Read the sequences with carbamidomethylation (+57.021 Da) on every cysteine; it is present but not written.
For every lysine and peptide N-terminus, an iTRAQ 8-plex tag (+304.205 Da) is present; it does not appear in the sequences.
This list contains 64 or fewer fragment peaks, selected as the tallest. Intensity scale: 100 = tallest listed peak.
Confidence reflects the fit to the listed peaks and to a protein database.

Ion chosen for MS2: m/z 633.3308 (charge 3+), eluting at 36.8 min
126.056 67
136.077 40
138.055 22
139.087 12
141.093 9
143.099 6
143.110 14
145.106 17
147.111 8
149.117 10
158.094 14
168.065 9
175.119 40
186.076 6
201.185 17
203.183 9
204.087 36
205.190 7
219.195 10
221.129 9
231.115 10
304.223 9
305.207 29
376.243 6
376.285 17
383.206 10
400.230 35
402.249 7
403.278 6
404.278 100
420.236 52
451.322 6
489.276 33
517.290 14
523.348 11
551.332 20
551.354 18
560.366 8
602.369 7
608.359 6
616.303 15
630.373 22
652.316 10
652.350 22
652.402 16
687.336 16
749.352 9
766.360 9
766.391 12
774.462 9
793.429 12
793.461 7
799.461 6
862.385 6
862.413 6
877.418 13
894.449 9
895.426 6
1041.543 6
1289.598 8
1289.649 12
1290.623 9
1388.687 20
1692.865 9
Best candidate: DPIYFTGLASEPGAR
Probability: 99%
Close rivals: none found
Molecular formula: C79[13C]7H132N21[15N]O26; Calculated mass: 1896.9888 Da; Error: -9.6 ppm; Intensity explained: 27%; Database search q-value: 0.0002; Source protein: VPS10 domain-containing protein (SORT1, A0ABI7ZTF2); Protein positions: 611-625; Measured neutral mass: 1896.971 Da
Peaks accounted for:
- 420.236: b1
- 136.077: Imm-Y
- 175.119: y1
- 400.230: y4
- 630.373: b3
- 687.336: y7
- 616.303: y6
- 158.094: y1-NH3
- 517.290: b2
- 793.429: b4
- 383.206: y4-NH3
- 1041.543: b6

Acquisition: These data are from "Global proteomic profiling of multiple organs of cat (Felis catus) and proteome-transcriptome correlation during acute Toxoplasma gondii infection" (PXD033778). The sample derives from Felis catus. Sample details: time: 7 days post-infection. The protease here was trypsin. MS/MS acquired on TripleTOF 5600.